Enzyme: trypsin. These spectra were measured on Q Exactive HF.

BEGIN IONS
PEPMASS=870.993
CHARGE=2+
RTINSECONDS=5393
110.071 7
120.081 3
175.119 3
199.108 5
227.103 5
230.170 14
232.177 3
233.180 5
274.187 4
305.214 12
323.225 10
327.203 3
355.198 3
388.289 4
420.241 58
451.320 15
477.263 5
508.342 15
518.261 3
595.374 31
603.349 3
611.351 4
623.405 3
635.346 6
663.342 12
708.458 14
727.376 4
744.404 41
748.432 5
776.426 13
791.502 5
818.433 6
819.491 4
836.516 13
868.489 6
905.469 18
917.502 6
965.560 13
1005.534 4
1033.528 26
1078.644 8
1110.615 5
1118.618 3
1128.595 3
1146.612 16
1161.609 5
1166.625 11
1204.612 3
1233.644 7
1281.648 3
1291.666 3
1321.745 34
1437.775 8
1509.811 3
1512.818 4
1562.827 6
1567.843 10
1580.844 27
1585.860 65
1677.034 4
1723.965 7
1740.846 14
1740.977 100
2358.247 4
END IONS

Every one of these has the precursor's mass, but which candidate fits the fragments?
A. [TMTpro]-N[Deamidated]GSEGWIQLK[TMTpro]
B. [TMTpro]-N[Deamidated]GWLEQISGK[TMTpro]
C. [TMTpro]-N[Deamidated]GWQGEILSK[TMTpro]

[TMTpro]-N[Deamidated]GWLEQISGK[TMTpro], choice B.

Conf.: 99%
Fragment annotation: 305.21 = intact tag; 420.24 = b1; 451.32 = y1; 477.26 = b2; 508.34 = y2; 595.37 = y3; 635.35 = a3; 663.34 = b3; 708.46 = y4; 748.43 = a4; 776.43 = b4; 819.49 = y5-NH3; 836.52 = y5; 905.47 = b5; 965.56 = y6; 1005.53 = a6; 1033.53 = b6; 1078.64 = y7; 1118.62 = a7; 1128.60 = b7-H2O; 1146.61 = b7; 1233.64 = b8; 1321.75 = y9; 1740.98 = p